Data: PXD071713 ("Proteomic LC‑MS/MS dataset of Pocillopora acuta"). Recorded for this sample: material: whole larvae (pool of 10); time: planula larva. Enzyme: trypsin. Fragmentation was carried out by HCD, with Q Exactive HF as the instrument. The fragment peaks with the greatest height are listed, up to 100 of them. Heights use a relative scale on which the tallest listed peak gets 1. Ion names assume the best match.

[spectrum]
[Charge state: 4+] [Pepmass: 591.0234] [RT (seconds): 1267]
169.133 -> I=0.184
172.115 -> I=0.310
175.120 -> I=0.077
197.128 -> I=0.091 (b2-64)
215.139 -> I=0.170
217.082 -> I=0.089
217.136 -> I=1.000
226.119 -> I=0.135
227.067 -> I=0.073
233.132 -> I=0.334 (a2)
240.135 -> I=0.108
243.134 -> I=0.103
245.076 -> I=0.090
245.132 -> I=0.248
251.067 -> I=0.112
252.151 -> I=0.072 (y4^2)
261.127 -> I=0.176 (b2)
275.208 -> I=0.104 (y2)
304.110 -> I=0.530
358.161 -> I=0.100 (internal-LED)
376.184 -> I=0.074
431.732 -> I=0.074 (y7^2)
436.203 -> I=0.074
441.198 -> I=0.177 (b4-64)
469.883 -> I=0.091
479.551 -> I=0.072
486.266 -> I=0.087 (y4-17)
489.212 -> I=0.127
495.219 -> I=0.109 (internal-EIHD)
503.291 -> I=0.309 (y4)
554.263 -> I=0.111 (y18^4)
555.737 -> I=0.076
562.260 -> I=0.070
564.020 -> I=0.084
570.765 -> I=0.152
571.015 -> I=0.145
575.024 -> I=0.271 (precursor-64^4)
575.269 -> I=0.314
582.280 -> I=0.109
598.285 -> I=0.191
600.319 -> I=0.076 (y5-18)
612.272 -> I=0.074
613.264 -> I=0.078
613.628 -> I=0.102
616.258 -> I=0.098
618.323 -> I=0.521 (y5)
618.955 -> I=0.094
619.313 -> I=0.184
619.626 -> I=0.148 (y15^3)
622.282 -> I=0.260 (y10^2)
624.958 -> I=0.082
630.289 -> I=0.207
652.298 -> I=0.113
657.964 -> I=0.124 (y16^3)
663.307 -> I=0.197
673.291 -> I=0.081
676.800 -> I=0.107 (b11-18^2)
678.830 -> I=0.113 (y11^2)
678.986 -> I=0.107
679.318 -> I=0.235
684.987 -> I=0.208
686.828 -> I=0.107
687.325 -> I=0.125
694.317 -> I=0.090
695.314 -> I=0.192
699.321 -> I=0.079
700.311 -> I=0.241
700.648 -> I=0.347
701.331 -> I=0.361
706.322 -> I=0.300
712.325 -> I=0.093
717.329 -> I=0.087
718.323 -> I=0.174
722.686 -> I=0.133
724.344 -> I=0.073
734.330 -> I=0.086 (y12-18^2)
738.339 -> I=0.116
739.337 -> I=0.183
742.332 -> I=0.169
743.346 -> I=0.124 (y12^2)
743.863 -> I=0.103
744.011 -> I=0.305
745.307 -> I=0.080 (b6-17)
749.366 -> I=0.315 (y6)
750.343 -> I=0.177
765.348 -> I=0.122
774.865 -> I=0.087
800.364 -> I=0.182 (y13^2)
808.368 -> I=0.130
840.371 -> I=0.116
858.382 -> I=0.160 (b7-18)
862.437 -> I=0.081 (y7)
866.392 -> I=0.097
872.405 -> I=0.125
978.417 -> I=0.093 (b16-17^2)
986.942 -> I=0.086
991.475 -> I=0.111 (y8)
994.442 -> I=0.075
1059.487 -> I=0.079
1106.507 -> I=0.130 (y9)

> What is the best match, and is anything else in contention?
M[Oxidation]LEDEKNEIHDELMDNNKK
Conf.: 0.99